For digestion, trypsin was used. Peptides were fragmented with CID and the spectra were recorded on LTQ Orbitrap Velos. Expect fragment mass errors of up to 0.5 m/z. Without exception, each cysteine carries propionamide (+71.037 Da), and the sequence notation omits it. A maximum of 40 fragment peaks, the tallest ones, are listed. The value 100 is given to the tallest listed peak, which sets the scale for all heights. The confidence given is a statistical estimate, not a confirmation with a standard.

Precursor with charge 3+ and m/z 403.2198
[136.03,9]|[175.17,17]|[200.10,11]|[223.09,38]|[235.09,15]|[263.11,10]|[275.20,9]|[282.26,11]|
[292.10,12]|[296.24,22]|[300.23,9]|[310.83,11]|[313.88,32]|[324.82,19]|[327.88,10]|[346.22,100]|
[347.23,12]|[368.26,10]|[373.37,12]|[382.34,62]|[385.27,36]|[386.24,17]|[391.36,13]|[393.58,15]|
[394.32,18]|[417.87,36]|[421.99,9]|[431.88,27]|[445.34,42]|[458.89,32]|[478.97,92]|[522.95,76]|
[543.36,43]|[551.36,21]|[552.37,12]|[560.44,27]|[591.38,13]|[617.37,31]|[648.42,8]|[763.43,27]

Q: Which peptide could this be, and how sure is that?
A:
- YKIWGDVAQK	confident, 99%

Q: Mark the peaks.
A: y3 (346.22) | y9++ (522.95) | b6++ (382.34) | y4 (445.34) | y8++ (458.89) | y6 (617.37) | b6 (763.43) | y5 (560.44) | b7++ (431.88) | b4++ (296.24) | b5++ (324.82) | b4 (591.38) | b6-H2O++ (373.37) | b2 (292.10) | y2 (275.20) | y6-H2O++ (300.23) | immonium Y (136.03) | b5 (648.42)